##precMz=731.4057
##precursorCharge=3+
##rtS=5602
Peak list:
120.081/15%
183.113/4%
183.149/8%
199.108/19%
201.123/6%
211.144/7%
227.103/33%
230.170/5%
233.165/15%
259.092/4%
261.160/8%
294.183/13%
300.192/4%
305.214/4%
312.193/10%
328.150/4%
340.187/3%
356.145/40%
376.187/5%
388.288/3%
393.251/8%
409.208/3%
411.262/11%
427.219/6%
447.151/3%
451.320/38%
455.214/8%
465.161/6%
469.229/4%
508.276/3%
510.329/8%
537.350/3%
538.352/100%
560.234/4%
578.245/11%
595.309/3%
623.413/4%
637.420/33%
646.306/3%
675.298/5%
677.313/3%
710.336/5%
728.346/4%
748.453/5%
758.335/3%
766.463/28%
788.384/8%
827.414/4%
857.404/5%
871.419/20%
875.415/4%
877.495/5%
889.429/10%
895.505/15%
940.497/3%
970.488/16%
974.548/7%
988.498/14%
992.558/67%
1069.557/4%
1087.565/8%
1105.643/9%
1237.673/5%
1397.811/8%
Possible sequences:
1) LFDSDPITVVLPEEVSK(+304.21) - 0.99
Mass error: +0.2 ppm
Matched intensity: 89%
Bond coverage: 14 of 16
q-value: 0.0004
Labelled peaks: 120.08 is immonium F | 183.11 is internal TV-H2O | 183.15 is internal PI-CO | 199.11 is internal PE-CO | 201.12 is internal TV | 211.14 is internal PI | 227.10 is internal PE | 233.17 is a2 | 259.09 is internal EE | 261.16 is b2 | 294.18 is internal PIT-H2O | 300.19 is internal TVV | 305.21 is tag ion | 312.19 is internal PIT | 340.19 is internal LPE | 356.15 is internal PEE | 376.19 is b3 | 411.26 is internal PITV | 427.22 is internal DPIT | 451.32 is y1 | 455.21 is internal PEEV | 465.16 is internal FDSD | 469.23 is internal LPEE | 510.33 is internal PITVV | 538.35 is y2 | 560.23 is b5-H2O | 578.25 is b5 | 623.41 is internal PITVVL | 637.42 is y3 | 675.30 is b6 | 748.45 is y4-H2O | 766.46 is y4 | 788.38 is b7 | 871.42 is b8-H2O | 877.50 is y5-H2O | 889.43 is b8 | 895.51 is y5 | 970.49 is b9-H2O | 974.55 is y6-H2O | 988.50 is b9 | 992.56 is y6 | 1069.56 is b10-H2O | 1087.57 is b10 | 1105.64 is y7

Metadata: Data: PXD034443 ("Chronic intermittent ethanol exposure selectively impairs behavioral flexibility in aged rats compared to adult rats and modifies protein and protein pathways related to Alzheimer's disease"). The sample material stems from Rattus norvegicus. Recorded for this sample: material: hippocampus; time: young adult (8 weeks old at start); tmt mix: ethanol gavage and water gavage rats; fraction: 19. Cleavage enzyme: trypsin. The mass spectrometer used for acquisition was Q Exactive HF.